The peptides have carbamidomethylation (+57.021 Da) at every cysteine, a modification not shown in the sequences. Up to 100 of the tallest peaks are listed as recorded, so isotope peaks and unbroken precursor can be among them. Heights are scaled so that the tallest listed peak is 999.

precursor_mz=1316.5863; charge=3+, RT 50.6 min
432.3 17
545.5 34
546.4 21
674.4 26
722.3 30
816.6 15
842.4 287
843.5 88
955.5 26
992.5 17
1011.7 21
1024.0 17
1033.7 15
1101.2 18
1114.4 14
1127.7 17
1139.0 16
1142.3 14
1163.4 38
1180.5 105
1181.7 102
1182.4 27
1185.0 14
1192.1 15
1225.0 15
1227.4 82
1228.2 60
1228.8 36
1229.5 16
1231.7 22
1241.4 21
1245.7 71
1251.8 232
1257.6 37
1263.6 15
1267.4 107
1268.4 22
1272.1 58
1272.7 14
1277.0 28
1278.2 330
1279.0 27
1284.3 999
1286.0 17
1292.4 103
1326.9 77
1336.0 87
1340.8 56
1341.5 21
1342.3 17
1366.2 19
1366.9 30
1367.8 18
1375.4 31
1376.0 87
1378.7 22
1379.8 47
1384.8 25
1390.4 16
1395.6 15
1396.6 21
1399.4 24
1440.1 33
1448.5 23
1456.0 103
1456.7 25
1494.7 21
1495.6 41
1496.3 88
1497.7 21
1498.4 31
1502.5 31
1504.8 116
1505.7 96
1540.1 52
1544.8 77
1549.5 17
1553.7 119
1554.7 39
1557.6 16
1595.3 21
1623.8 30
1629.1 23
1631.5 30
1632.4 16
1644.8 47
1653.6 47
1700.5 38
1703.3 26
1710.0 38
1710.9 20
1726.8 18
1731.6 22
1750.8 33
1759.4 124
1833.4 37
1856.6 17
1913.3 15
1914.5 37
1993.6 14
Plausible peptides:
1. LKEIFQYTHQTLES(ph)DS(ph)EDEVQSPQIPAELPCR (prob. 35%)
2. LKEIFQYT(ph)HQTLES(ph)DSEDEVQSPQIPAELPCR (prob. 10%)
3. LKEIFQYT(ph)HQTLESDS(ph)EDEVQSPQIPAELPCR (prob. 5%)
4. LKEIFQYT(ph)HQT(ph)LESDSEDEVQSPQIPAELPCR (prob. 5%)
5. another sequence or form (prob. 45%)
The doubt is over which residue is modified.
Peak annotations for the first candidate: 842.4 y7, 843.5 y7 isotope, 955.5 y8, 1180.5 y10, 1227.4 b19++, 1267.4 y11, 1268.4 y11 isotope, 1277.0 b20++, 1284.3 parent-H3PO4+++, 1292.4 b21-H3PO4++, 1336.0 b22-H3PO4++, 1340.8 b21++, 1376.0 b22-NH3++ or b22-H2O++, 1494.7 y13, 1502.5 b12, 1504.8 b25-H3PO4++ or y25-H2O++, 1553.7 b25++, 1595.3 y26++, 1623.8 y14, 1631.5 b13, 1632.4 b13 isotope, 1710.0 b29-H3PO4++

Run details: Source species: Mus musculus. Sample details: run type: fraction series; material: testis; extract: phosphopeptides, SCX-IMAC enrichment; fraction: 9. Digestion enzyme: trypsin. Precursors were fragmented using CID; instrument: LTQ Orbitrap. The fragment scans are low resolution (about ±0.5 m/z).